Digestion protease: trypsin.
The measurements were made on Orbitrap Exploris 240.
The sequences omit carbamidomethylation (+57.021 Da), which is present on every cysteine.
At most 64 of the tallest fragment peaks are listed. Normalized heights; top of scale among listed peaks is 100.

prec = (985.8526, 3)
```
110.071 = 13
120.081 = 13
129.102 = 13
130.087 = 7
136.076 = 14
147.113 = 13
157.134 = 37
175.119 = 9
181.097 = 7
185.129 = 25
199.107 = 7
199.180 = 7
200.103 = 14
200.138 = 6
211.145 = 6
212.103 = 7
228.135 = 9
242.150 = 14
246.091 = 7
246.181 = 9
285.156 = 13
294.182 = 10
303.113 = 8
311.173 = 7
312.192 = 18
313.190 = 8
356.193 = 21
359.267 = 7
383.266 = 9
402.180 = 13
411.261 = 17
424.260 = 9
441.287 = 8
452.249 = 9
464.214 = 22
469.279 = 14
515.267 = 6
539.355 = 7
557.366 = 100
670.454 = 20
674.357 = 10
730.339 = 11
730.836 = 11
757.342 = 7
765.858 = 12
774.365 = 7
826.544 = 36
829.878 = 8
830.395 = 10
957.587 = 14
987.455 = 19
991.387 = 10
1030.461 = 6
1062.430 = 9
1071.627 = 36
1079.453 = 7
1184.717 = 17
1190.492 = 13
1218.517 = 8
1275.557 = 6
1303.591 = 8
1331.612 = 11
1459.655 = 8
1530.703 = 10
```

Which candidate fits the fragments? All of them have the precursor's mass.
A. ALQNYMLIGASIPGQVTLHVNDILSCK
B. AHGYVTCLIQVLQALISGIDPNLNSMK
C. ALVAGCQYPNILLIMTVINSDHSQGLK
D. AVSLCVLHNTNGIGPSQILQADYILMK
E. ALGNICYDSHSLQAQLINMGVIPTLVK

ALGNICYDSHSLQAQLINMGVIPTLVK, choice E.

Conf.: near certain
Fragment annotation:
y1	147.113
y2	246.181
y3	359.267
y5	557.366
y6	670.454
y8	826.544
y9	957.587
y10	1071.627
y11	1184.717
b2	185.129
b3	242.150
b4	356.193
b5	469.279
b11	1218.517
b12	1331.612
b13	1459.655
b13++	730.339
b14	1530.703
b14++	765.858
b15++	829.878
y1-H2O	129.102
y1-NH3	130.087
y5-H2O	539.355
b5-NH3	452.249
b7-H2O	774.365
b14-NH3++	757.342
a2	157.134
PT-H2O internal	181.097
PT internal	199.107
QA internal	200.103
NI-CO internal	200.138
IP internal	211.145
NI internal	228.135
NM internal	246.091
LGN internal	285.156
IPT-H2O internal	294.182
NMG internal	303.113
IPT internal	312.192
LQA internal	313.190
NMGV internal	402.180
VIPT internal	411.261
imm. H	110.071
imm. Y	136.076
b13++ 13C	730.836